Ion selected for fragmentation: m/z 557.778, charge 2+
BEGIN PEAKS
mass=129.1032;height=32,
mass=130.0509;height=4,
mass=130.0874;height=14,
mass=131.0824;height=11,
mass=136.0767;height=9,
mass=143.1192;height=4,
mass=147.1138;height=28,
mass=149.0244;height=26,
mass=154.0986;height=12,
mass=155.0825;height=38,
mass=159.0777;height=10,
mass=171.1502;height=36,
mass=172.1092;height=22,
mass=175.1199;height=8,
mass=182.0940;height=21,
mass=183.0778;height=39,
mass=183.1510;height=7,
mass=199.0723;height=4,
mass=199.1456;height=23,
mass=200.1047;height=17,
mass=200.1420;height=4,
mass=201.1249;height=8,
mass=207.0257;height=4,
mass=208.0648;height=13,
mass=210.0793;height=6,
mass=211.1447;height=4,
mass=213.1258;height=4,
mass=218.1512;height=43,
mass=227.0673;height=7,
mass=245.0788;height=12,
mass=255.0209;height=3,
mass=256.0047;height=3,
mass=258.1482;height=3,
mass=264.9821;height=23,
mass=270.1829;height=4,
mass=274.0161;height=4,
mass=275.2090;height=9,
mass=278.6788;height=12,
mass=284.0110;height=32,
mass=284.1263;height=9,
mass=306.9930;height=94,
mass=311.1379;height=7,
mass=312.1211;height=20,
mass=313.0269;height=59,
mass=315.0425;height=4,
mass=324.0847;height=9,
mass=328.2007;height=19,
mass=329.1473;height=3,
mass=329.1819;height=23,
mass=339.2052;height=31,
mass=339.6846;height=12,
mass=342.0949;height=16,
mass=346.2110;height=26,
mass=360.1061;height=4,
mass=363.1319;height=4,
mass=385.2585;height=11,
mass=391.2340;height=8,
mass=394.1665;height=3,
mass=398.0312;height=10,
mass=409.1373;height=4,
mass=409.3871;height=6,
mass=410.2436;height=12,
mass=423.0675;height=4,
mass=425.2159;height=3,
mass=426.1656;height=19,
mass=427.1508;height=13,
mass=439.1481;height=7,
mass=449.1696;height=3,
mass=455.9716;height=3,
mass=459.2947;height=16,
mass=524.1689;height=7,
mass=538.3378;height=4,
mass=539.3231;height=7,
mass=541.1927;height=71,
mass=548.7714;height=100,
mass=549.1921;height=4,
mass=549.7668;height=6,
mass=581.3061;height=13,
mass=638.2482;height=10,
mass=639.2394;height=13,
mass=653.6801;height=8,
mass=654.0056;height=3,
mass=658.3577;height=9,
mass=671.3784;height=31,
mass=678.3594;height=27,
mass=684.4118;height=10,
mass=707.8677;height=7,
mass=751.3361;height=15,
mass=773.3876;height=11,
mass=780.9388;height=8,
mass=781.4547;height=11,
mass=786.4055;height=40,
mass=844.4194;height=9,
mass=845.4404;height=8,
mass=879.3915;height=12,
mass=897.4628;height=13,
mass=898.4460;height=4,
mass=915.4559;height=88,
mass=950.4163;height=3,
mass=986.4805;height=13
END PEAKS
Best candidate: QAEDDPLQAK
Assignment confidence: 0.99
Monoisotopic mass: 1113.5302 Da
Backbone bonds with an ion: 9 of 9
From protein: Defensin-6 (DEFA6, Q01524)
Residues: 23-32
Protein's organism: Homo sapiens
Precursor neutral mass: 1113.541 Da
Residues whose order the peaks leave open: none
Ions assigned: parent-H2O^2 = 548.7714; y8 = 915.4559; b5-H2O = 541.1927; y2 = 218.1512; y7 = 786.4055; b2-NH3 = 183.0778; y1-H2O = 129.1032; y6 = 671.3784; internal-PLQ = 339.2052; y1 = 147.1138; y3 = 346.2110; y3-NH3 = 329.1819; a2 = 172.1092; b2-H2O = 182.0940; b3-NH3 = 312.1211; y3-H2O = 328.2007; b4-H2O = 426.1656; b2 = 200.1047; y4 = 459.2947; internal-EDD-H2O = 342.0949; b7-H2O = 751.3361; y1-NH3 = 130.0874; b4-NH3 = 427.1508; y9 = 986.4805; internal-ED = 245.0788; b8-H2O = 879.3915; y5^2 = 278.6788; internal-PLQA = 410.2436; b6-H2O = 638.2482; y2-NH3 = 201.1249; internal-PL-CO = 183.1510; y5-NH3 = 539.3231; b3-H2O = 311.1379; internal-ED-H2O = 227.0673; internal-EDD = 360.1061; y2-H2O = 200.1420; internal-PL = 211.1447; b3 = 329.1473; b9-H2O = 950.4163

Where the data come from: The sample material stems from Homo sapiens. The experiment used HCD for fragmentation.